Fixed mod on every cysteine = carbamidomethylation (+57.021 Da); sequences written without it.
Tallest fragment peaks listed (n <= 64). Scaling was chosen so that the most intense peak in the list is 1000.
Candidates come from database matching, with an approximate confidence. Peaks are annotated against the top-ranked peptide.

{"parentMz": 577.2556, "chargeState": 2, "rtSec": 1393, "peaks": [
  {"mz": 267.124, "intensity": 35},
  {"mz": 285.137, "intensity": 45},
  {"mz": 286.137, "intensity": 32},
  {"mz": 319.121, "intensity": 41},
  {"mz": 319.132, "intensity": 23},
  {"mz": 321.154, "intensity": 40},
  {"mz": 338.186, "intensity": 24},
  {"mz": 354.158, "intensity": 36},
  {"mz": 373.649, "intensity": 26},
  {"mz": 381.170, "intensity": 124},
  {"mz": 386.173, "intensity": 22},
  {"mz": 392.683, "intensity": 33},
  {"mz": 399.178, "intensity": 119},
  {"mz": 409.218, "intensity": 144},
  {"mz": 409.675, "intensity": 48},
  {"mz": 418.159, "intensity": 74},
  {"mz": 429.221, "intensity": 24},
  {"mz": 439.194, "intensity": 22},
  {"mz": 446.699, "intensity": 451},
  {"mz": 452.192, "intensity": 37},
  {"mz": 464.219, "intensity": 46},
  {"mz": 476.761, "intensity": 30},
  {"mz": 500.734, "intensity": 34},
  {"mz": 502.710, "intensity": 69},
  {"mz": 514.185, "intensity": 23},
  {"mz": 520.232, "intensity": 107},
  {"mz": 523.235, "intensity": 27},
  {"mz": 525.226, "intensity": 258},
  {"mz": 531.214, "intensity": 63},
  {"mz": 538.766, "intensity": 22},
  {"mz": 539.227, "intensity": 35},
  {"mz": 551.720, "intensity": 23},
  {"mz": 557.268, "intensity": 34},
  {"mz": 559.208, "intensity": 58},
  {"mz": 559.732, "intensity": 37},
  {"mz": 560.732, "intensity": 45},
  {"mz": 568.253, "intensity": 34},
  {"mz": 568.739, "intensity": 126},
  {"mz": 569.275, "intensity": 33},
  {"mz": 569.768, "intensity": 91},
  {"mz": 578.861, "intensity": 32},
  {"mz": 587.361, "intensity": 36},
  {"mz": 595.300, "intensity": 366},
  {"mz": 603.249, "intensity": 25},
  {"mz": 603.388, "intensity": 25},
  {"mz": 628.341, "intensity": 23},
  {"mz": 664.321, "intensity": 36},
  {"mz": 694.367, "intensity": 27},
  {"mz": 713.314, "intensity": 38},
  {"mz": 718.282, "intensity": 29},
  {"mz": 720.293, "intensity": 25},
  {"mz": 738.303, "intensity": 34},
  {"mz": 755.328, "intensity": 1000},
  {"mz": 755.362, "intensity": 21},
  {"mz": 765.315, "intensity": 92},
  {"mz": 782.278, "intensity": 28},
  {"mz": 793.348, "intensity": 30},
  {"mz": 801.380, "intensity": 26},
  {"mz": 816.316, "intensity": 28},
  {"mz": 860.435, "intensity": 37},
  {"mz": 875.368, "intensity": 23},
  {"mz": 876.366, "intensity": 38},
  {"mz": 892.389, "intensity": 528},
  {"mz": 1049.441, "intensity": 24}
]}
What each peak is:
  338.186 y2+
  409.218 y3+
  595.300 y4+
  755.328 y5+
  892.389 y6+
  446.699 y6++
  520.232 y7++
  399.178 b3+
  559.208 b4+
  816.316 b6+
  321.154 y2-NH3+
  738.303 y5-NH3+
  875.368 y6-NH3+
  381.170 b3-H2O+
  531.214 a4+
  568.253 precursor-H2O++
  568.739 precursor-NH3++
  285.137 FH internal
Best hit: NFHCWAYR (prob. 99%)
Mods: only the fixed ones
Molecular formula: C53H68N16O12S
Calculated mass: 1152.4923 Da
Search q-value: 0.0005
Order taken from the database: Y7-R8

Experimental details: Taxonomy: Adineta vaga. Recorded for this sample: material: whole animal soluble protein extract. Digestion enzyme: trypsin. Measurements were performed with timsTOF Pro as the instrument.